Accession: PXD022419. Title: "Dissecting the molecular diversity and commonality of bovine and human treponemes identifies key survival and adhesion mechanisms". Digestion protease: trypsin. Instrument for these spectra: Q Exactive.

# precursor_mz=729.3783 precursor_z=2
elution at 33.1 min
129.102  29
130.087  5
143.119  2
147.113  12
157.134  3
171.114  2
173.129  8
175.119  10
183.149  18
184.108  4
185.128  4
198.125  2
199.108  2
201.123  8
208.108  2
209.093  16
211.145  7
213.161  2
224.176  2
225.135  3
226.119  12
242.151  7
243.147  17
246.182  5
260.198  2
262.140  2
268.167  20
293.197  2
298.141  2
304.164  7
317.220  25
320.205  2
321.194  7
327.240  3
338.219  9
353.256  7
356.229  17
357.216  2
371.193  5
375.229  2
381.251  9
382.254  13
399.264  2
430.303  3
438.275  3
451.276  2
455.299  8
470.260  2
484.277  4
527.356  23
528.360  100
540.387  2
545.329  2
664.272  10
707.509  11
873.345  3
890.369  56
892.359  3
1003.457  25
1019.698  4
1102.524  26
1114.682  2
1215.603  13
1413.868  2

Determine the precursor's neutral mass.
Mass (neutral) 1456.742 Da, computed as (m/z − 1.00728) × 2.

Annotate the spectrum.
175.119 y1 +R, 304.164 y2 +E, 664.272 y5 +AC[Carbamidomethyl]E, 890.369 y7 +PE, 1003.457 y8 +L, 1102.524 y9 +V, 1215.603 y10 +L, 243.147 b2 +NK, 356.229 b3 +L, 455.299 b4 +V, 873.345 y7-17, 225.135 b2-18, 226.119 b2-17, 338.219 b3-18, 438.275 b4-17, 298.141 internal PEA

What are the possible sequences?
NKLVLPEAC[Carbamidomethyl]EER
Certainty: 0.99

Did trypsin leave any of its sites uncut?
1; cleavage was missed after K2.